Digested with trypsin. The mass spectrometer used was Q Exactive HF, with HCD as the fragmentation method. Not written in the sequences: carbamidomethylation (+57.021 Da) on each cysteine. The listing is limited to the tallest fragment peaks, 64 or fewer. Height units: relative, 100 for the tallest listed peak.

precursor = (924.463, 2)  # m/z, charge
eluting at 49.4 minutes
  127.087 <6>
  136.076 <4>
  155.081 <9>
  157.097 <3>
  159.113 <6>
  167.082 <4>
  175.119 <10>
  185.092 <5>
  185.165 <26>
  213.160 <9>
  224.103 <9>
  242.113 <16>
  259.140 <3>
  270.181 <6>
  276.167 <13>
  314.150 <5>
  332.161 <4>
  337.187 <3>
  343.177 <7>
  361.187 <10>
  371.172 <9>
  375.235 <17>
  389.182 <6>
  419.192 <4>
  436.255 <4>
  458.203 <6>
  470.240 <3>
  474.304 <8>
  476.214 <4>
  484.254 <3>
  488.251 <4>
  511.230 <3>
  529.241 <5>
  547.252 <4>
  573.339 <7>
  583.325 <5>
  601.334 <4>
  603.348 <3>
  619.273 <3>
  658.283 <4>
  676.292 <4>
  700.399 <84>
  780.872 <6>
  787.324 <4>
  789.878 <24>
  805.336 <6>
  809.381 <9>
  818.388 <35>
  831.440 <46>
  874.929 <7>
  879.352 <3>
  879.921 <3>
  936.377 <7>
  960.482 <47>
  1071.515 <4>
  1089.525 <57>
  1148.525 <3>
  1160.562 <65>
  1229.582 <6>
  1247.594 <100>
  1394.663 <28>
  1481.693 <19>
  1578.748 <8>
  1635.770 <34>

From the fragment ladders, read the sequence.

From precursor m/z 924.463 and charge 2+, the neutral mass comes to 1846.911 Da.

Here is the y series, read from the C-terminus and starting from water plus a proton (19.018):
y1 175.119: +156.101 = R
y2 276.167: +101.048 = T
y3 375.235: +99.068 = V
y4 474.304: +99.069 = V
y5 603.348: +129.044 = E
y6 700.399: +97.051 = P
y7 831.440: +131.041 = M
y8 960.482: +129.042 = E
y9 1089.525: +129.043 = E
y10 1160.562: +71.037 = A
y11 1247.594: +87.032 = S
y12 1394.663: +147.069 = F
y13 1481.693: +87.030 = S
y14 1578.748: +97.055 = P
y15 1635.770: +57.022 = G
MH+ - last y ion: 212.15 = tentatively L/I + V, order unknown

b series (read from the N-terminus; start 1.007, a proton):
b2 213.160: +212.153 = tentatively L/I + V, order unknown
b3 270.181: +57.021 = G
b? 601.334: +331.153 = a gap, not read here
b? 1148.525: +547.191 = a gap, not read here

These singly charged ions give only part of the sequence: <212.153>GPSFSAEEMPEVVTR.

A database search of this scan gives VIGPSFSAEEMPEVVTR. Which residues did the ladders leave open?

VI weighs 212.152, for the gap of 212.153.
The whole peptide comes to 1846.913 Da, against 1846.911 measured.

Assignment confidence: 99%
Fragment annotation:
  175.119 y1
  276.167 y2
  375.235 y3
  474.304 y4
  603.348 y5
  700.399 y6
  831.440 y7
  960.482 y8
  1089.525 y9
  1160.562 y10
  1247.594 y11
  1394.663 y12
  1481.693 y13
  1578.748 y14
  789.878 y14^2
  1635.770 y15
  818.388 y15^2
  874.929 y16^2
  213.160 b2
  270.181 b3
  601.334 b6
  1148.525 b11
  259.140 y2-NH3
  1071.515 y9-H2O
  1229.582 y11-H2O
  780.872 y14-H2O^2
  809.381 y15-H2O^2
  436.255 b5-H2O
  583.325 b6-H2O
  185.165 a2
  573.339 a6
  127.087 internal GP-CO
  155.081 internal GP
  157.097 internal PS-CO
  167.082 internal PS-H2O
  185.092 internal PS
  224.103 internal GPS-H2O
  242.113 internal GPS
  314.150 internal PSF-H2O
  332.161 internal PSF
  389.182 internal GPSF
  419.192 internal PSFS
  619.273 internal PSFSAE